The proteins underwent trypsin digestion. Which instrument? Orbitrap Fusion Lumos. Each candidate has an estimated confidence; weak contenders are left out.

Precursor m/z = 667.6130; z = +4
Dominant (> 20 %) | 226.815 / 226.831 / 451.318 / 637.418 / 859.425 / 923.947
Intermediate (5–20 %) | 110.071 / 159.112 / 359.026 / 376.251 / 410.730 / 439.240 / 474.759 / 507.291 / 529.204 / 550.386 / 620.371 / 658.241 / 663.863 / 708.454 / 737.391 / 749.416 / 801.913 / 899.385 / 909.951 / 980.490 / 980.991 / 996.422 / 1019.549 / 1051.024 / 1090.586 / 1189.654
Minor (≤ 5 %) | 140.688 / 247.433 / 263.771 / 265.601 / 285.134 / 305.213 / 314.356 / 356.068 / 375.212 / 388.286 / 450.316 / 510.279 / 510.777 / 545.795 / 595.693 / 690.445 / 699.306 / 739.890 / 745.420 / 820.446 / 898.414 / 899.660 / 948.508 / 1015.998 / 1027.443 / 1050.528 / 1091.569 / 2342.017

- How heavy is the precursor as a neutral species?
  (m/z − 1.00728) × 4 = 2666.423 Da.

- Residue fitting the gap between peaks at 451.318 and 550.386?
  Taking the difference yields 99.068, in agreement with valine (V), residue mass 99.068.

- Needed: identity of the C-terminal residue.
  The residue is lysine (K).

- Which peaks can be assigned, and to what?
  y1 +K(tmtpro) = 451.318, y2 +V = 550.386, y3 +S = 637.418, y4 +A = 708.454, y10^2 = 739.890, b1 +(tmtpro)-A = 376.251, b2 +M = 507.291, b3 +I = 620.371, b4 +E = 749.416, b5 +A = 820.446, b7 +GA = 948.508, b8 +A = 1019.549, b9 +A = 1090.586, b10 +V = 1189.654, b11^2 +H = 663.863, b12^2 +F = 737.391, b13^2 +E = 801.913, b14^2 +D = 859.425, b15^2 +Q(deam) = 923.947, b16^2 +L = 980.490, b17^2 +A = 1015.998, y4-18 = 690.445, b18-18^2 = 1050.528, int(HF) = 285.134, int(HFED) = 529.204, imm(H) = 110.071, tag ion = 305.213, b16^2 M+1 = 980.991, b18-18^2 M+1 = 1051.024

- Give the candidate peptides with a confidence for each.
  1) (tmtpro)-AMIEAGAAAVHFEDQ(deam)LASVK(tmtpro)	near certain

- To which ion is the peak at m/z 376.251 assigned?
  The signal at m/z 376.251 corresponds to b1, namely the first residue (A), charge 1+.

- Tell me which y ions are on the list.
  y1, y2, y3, y4 and y10.

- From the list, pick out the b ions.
  b1, b2, b3, b4, b5, b7, b8, b9, b10, b11, b12, b13, b14, b15, b16 and b17.